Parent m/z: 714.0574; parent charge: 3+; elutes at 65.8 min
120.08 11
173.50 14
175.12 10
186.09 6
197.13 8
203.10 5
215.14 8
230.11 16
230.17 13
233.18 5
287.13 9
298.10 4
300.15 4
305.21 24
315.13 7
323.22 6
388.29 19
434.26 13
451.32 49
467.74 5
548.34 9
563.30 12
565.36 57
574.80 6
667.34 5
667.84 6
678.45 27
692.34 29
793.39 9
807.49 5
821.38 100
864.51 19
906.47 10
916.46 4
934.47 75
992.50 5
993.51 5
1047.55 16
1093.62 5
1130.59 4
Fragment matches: QG internal 186.09, IT-H2O internal 197.13, IT internal 215.14, TQ internal 230.11, TQG internal 287.13, GEL internal 300.15, cleaved tag 305.21, QGE internal 315.13, b1 434.26, y1 451.32, y2-NH3 548.34, b2 563.30, y2 565.36, y3 678.45, b3 692.34, a4 793.39, y4 807.49, b4 821.38, y5 864.51, a5 906.47, b5-H2O 916.46, b5 934.47, b6 1047.55, y7 1093.62, b7-H2O 1130.59
Top candidate: [TMTpro]-EEEELITQGELNK[TMTpro], probability 0.99
Elemental formula: C80[13C]14H156N18[15N]4O33
Theoretical neutral mass: 2139.1556 Da
Precursor error: -2.5 ppm
Bond coverage: 11 of 12
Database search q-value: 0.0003
Protein match: Acyl-CoA thioesterase 9 (Acot9, F7ETS0)
Order taken from the database: T7-Q8

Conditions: The sample was sourced from Rattus norvegicus. Sample details: material: whole brain. enzyme=trypsin. Instrument: Orbitrap Fusion, HCD.